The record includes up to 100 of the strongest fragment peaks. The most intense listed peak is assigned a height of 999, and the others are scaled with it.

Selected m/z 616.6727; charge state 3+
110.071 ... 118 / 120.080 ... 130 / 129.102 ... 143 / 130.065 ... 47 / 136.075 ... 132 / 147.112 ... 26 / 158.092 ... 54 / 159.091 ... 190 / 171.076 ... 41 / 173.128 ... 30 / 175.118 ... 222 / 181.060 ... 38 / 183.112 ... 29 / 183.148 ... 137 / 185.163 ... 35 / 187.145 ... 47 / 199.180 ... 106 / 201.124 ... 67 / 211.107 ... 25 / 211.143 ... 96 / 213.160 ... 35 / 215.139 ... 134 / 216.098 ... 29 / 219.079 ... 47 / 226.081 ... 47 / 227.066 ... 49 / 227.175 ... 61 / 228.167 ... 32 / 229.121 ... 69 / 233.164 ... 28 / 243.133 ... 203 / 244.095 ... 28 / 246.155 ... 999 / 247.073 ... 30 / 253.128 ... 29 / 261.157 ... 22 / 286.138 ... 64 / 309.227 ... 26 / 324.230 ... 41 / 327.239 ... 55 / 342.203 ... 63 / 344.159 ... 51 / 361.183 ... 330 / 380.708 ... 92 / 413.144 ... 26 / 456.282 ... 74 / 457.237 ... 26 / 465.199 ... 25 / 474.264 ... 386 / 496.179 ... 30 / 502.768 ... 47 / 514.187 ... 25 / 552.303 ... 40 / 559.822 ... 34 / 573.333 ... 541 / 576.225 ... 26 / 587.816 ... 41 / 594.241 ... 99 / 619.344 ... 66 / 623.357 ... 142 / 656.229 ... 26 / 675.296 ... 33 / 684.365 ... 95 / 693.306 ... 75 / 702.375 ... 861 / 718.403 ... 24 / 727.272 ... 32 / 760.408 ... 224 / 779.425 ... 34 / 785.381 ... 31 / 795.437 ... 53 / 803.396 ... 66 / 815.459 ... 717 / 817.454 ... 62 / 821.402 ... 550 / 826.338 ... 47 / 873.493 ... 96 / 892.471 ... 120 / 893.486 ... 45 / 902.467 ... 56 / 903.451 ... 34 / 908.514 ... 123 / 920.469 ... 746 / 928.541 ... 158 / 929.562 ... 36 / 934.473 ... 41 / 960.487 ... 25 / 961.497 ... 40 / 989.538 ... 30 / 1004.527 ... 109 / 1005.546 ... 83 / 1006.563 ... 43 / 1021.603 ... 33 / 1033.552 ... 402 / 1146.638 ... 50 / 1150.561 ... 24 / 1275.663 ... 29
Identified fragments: 175.118 = y1, 246.155 = y2, 361.183 = y3, 474.264 = y4, 573.333 = y5, 702.375 = y6, 815.459 = y7, 928.541 = y8, 228.167 = b2, 327.239 = b3, 456.282 = b4, 619.344 = b5, 821.402 = b7, 920.469 = b8, 1033.552 = b9, 1146.638 = b10, 158.092 = y1-NH3, 344.159 = y3-NH3, 457.237 = y4-NH3, 229.121 = y4-NH3 2+, 684.365 = y6-H2O, 211.143 = b2-NH3, 309.227 = b3-H2O, 803.396 = b7-H2O, 902.467 = b8-H2O, 903.451 = b8-NH3, 892.471 = a8, 185.163 = internal VI-CO, 199.180 = internal IL-CO, 213.160 = internal VI, 215.139 = internal LE-CO, 227.175 = internal IL, 243.133 = internal LE, 342.203 = internal LEV, 465.199 = internal YSDV, 136.075 = Y immonium
Hits:
1. KVVEYSDVILEVLDAR [secure]
Mods: none
Precursor mass error: -4.2 ppm
Backbone bonds with an ion: 13 of 15
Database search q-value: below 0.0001
Species: Homo sapiens
Precursor neutral mass: 1846.996 Da

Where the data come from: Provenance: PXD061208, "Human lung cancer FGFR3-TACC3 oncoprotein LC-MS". The sample analysed here came from Homo sapiens. Recorded for this sample: strain: A549; material: cell lysate immunoprecipitate; genotype: FGFR3 overexpression; extract: anti-FLAG immunoprecipitation. Proteins were subjected to digestion with trypsin. Fragmentation was carried out by HCD, with Orbitrap Exploris 480 as the instrument.